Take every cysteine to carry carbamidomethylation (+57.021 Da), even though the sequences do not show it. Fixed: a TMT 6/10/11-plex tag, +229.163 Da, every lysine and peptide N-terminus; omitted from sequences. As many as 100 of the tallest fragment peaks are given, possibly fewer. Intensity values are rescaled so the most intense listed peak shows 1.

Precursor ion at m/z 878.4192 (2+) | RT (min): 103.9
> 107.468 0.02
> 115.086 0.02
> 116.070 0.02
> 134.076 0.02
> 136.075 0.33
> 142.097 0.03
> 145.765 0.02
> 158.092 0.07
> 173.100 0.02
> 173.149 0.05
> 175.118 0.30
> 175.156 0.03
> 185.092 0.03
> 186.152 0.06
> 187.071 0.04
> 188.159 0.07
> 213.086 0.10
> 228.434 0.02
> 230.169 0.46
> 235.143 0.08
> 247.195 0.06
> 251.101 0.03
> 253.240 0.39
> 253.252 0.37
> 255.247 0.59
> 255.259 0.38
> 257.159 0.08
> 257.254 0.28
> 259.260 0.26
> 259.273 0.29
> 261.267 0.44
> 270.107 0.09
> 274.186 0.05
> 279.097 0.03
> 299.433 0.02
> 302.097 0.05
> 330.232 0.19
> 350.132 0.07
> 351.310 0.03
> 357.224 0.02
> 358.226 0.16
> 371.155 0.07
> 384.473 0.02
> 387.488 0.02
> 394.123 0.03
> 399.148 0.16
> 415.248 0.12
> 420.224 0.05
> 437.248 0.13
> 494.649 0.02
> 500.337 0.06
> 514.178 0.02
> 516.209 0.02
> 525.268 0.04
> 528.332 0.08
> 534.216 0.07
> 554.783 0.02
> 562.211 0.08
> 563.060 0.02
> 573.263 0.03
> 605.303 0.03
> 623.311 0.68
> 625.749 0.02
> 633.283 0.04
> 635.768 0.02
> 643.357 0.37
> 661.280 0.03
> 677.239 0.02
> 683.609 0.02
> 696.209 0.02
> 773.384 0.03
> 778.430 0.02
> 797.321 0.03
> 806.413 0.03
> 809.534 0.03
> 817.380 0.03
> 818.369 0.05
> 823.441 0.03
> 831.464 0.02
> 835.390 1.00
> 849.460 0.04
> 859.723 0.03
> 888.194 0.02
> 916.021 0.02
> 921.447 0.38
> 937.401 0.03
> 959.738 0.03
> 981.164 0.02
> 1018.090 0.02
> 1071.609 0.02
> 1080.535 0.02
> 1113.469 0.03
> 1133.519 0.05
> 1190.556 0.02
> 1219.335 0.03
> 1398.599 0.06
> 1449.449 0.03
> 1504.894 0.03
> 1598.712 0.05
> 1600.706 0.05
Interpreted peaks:
* 136.075 = Y immonium
* 158.092 = y1-NH3
* 175.118 = y1
* 185.092 = DP-CO internal
* 187.071 = GE internal
* 213.086 = DP internal
* 230.169 = cleaved tag
* 251.101 = DY-CO internal
* 257.159 = y2-NH3
* 270.107 = PDG internal
* 274.186 = y2
* 279.097 = DY internal
* 302.097 = DGE internal
* 330.232 = a1
* 350.132 = GEY internal
* 358.226 = b1
* 394.123 = DYD internal
* 399.148 = PDGE internal
* 415.248 = b2
* 420.224 = y3-NH3
* 437.248 = y3
* 500.337 = a3
* 528.332 = b3
* 562.211 = PDGEY internal
* 605.303 = y5-H2O
* 623.311 = y5
* 643.357 = b4
* 661.280 = PDGEYV internal
* 778.430 = a5
* 806.413 = b5
* 817.380 = y7-H2O
* 818.369 = y7-NH3
* 835.390 = y7
* 921.447 = b6
* 1113.469 = y9
* 1133.519 = b8
* 1190.556 = b9
* 1398.599 = y12
Match: QGLDYDPDGEYVR (99%)
PTMs: only the fixed ones; Elemental formula: C74[13C]4H115N18[15N]O27; Matched intensity: 55%; Cleavages seen: 11 of 12; Protein match: Deoxyribodipyrimidine photo-lyase (MGAL_10B044357, A0A8B6F389); Measured neutral mass: 1754.824 Da; Residues whose order the peaks leave open: P7-D8

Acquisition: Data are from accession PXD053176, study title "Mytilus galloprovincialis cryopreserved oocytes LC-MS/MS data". The sample was prepared from Mytilus galloprovincialis. Experimental condition: material: oocytes; multiplexed conditions: seawater control, DMSO 1.5 M, ethylene glycol 1.5 M, each cryoprotectant with flash freezing or monitored slow freezing; fraction: 1. The digesting enzyme was trypsin. Data were collected on LTQ Orbitrap Elite.